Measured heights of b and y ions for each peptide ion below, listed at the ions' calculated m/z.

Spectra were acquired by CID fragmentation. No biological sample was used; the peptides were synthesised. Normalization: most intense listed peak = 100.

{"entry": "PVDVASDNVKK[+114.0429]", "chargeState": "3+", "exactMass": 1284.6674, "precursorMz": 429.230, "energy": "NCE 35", "m_z": [131.081, 195.129, 197.128, 244.663, 261.156, 301.685, 312.155, 359.198, 389.251, 402.714, 438.233, 482.261, 487.767, 488.319, 545.280, 569.293, 594.815, 602.362, 684.320, 717.389, 798.363, 804.421, 875.458, 897.431, 1025.526], "h": [1, 3, 43, 23, 40, 31, 25, 25, 87, 76, 18, 65, 21, 58, 100, 29, 19, 39, 29, 18, 21, 19, 14, 6, 3], "ann": ["y1++", "y2++", "b2+", "y3++", "y1+", "y4++", "b3+", "y5++", "y2+", "y6++", "y7++", "b5+", "y8++", "y3+", "y9++", "b6+", "y10++", "y4+", "b7+", "y5+", "b8+", "y6+", "y7+", "b9+", "b10+"]}

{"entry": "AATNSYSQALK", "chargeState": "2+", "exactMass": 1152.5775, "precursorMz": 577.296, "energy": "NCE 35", "m_z": [244.129, 260.197, 331.234, 358.172, 445.204, 455.735, 459.293, 506.259, 541.777, 546.325, 608.267, 695.299, 709.388, 796.420, 823.358, 894.395, 910.463, 1007.479, 1011.511], "h": [8, 7, 10, 4, 12, 2, 9, 100, 8, 44, 6, 2, 48, 41, 4, 7, 27, 25, 15], "ann": ["b3+", "y2+", "y3+", "b4+", "b5+", "y8++", "y4+", "y9++", "y10++", "y5+", "b6+", "b7+", "y6+", "y7+", "b8+", "b9+", "y8+", "b10+", "y9+"]}

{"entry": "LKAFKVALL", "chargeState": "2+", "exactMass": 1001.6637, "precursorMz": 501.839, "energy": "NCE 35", "m_z": [242.186, 245.186, 313.223, 379.750, 415.292, 436.292, 445.297, 460.292, 543.386, 588.387, 687.455, 690.455, 758.492, 761.492, 871.576, 889.587], "h": [28, 5, 6, 2, 2, 28, 20, 9, 5, 4, 5, 17, 9, 100, 9, 1], "ann": ["b2+", "y2+", "b3+", "b7++", "y4+", "b8++", "y8++", "b4+", "y5+", "b5+", "b6+", "y6+", "b7+", "y7+", "b8+", "y8+"]}

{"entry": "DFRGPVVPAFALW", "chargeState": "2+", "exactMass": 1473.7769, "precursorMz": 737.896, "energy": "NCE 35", "m_z": [318.181, 389.218, 419.204, 536.287, 543.790, 579.309, 635.851, 672.346, 680.382, 704.377, 771.415, 803.445, 868.468, 939.505, 999.566, 1056.588, 1086.573, 1157.610, 1270.694], "h": [5, 1, 2, 2, 8, 81, 100, 8, 4, 51, 61, 6, 1, 5, 1, 3, 7, 18, 10], "ann": ["y2+", "y3+", "b3+", "y4+", "b10++", "b11++", "b12++", "b6+", "y12++", "y6+", "b7+", "y7+", "b8+", "b9+", "y9+", "y10+", "b10+", "b11+", "b12+"]}

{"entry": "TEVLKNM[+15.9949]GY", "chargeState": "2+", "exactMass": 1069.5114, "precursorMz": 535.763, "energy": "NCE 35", "m_z": [182.081, 231.098, 239.103, 330.166, 386.138, 416.715, 420.718, 443.250, 445.226, 485.239, 500.181, 571.345, 628.276, 685.388, 741.360, 832.423, 840.428, 889.445], "h": [4, 65, 5, 41, 1, 2, 20, 23, 10, 1, 10, 4, 52, 1, 71, 8, 100, 6], "ann": ["y1+", "b2+", "y2+", "b3+", "y3+", "b7++", "y7++", "b4+", "b8++", "y8++", "y4+", "b5+", "y5+", "b6+", "y6+", "b7+", "y7+", "b8+"]}